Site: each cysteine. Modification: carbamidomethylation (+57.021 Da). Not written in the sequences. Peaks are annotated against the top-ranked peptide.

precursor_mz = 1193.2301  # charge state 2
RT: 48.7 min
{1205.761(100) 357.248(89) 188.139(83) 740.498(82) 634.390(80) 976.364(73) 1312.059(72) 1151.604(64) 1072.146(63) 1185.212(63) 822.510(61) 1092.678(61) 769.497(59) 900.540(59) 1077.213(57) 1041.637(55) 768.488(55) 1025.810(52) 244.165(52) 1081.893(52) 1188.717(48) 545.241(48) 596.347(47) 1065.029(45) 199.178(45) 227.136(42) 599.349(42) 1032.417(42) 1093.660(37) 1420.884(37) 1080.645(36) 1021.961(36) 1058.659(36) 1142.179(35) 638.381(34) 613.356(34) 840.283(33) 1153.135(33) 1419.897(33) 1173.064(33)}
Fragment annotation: 244.17 (y2), 357.25 (y3), 1092.68 (y10), 1205.76 (y11), 227.14 (y2-NH3), 638.38 (b6-NH3), 822.51 (b8-NH3), 199.18 (a2)
Assignment: LLGK(+43.01)VTIAQGGVLPNIQAVLLPK
Probability correct: 0.30
Other possibilities: none close

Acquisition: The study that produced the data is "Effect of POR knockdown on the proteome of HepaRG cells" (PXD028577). Species of origin: Homo sapiens. Sample details: strain: HepaRG; material: differentiated HepaRG cells. Peptides were produced with trypsin as the protease. Spectra were acquired on 6550 iFunnel Q-TOF LC/MS.